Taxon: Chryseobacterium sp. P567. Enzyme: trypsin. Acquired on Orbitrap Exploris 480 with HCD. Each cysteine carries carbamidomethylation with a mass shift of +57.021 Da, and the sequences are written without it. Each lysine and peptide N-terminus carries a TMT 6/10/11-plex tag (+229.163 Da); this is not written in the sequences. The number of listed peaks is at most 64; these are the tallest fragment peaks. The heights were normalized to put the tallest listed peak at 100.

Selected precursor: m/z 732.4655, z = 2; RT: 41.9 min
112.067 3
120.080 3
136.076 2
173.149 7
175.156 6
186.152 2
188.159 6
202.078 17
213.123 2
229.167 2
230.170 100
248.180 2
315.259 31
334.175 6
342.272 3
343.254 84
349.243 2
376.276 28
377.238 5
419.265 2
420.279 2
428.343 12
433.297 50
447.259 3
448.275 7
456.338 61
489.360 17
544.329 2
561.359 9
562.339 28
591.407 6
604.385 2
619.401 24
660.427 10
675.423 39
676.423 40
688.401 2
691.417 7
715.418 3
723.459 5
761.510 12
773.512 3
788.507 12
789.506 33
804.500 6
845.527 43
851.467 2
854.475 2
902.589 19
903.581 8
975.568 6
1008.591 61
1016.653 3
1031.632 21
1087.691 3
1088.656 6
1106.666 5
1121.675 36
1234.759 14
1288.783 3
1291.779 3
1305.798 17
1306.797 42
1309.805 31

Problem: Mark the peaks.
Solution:
| m/z | ion |
|---|---|
| 136.076 | immonium Y |
| 230.170 | tag ion |
| 315.259 | a1 |
| 334.175 | int. IYG |
| 343.254 | b1 |
| 376.276 | y1 |
| 428.343 | a2 |
| 433.297 | y2 |
| 447.259 | int. IYGI |
| 456.338 | b2 |
| 544.329 | y3-18 |
| 562.339 | y3 |
| 591.407 | a3 |
| 619.401 | b3 |
| 675.423 | y4 |
| 676.423 | b4 |
| 723.459 | precursor-18^2 |
| 761.510 | a5 |
| 788.507 | y5 |
| 789.506 | b5 |
| 845.527 | y6 |
| 902.589 | b6 |
| 1008.591 | y7 |
| 1031.632 | b7 |
| 1088.656 | b8 |
| 1121.675 | y8 |

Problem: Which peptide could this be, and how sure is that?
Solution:
#1 LIYGILEGK 99%

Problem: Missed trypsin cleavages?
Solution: The peptide contains none.

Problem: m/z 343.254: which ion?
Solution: Peak m/z 343.254 -> b1: the first residue (L), charge 1+.

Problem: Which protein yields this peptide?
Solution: Purine nucleoside phosphorylase (EU348_01375, A0A411DHM4, Chryseobacterium indologenes), residues 63 to 71 (shared; other genes: 3).